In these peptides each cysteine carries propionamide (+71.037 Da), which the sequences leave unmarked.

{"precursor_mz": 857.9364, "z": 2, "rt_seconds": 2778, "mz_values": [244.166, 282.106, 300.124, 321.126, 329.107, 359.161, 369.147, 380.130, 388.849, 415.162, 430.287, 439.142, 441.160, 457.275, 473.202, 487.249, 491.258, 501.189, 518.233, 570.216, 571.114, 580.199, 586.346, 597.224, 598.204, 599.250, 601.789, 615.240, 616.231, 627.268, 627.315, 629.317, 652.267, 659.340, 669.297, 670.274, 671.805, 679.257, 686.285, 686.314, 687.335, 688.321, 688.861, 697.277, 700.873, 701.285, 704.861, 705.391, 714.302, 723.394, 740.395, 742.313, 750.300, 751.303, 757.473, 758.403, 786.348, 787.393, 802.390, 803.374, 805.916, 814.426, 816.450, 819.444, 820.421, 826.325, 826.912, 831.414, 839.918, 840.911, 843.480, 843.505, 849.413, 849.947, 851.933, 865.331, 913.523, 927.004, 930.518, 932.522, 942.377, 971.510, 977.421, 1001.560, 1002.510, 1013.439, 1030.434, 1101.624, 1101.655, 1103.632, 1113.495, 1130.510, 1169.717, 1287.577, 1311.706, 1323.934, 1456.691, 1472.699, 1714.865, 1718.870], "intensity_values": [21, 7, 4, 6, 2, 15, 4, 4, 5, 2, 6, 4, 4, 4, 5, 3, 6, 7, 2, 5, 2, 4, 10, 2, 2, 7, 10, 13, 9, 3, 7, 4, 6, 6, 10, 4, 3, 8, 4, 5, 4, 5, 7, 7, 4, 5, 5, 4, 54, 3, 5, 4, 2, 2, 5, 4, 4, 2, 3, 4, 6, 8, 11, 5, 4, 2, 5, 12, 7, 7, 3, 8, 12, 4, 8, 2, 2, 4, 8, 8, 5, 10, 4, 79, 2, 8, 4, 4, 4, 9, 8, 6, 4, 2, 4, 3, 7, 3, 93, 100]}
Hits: {"SPDSNNVASSAVGTALPK": 0.99}
Molecular formula: C71H119N21O28 | Calculated mass: 1713.8533 Da | Precursor error: +2.9 ppm | Explained intensity: 43% | Bond coverage: 11 of 17 | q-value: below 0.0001 | Protein match: Probable E3 ubiquitin-protein ligase HECTD4 (HECTD4, Q9Y4D8) | Protein positions: 2342-2359 | Organism: Homo sapiens | Residues whose order the peaks leave open: P2-D3, S4-N5, S10-A11, G13-T14, A15-L16, P17-K18
Marked peaks:
ion	m/z
y_2	244.166
y_6	586.346
y_9	843.505
y_10	930.518
y_11	1001.560
y_17^2	814.426
b_3	300.124
b_5	501.189
b_6	615.240
b_7	714.302
b_11	1030.434
b_14	1287.577
y_14-17	1311.706
y_17-17^2	805.916
b_3-18	282.106
b_4-18	369.147
b_6-18	597.224
b_6-17	598.204
b_7-17	697.277
b_10-17	942.377
prec-17^2	849.413
prec	1714.865
internal PDSNNV	627.268

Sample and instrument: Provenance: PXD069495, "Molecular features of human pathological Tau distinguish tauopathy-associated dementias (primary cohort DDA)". The origin of the sample is Homo sapiens. Conditions of this sample: material: cerebral cortex; clinical group: chronic traumatic encephalopathy; extract: sarkosyl-insoluble fraction. Cleaved with trypsin. Instrument: timsTOF Pro.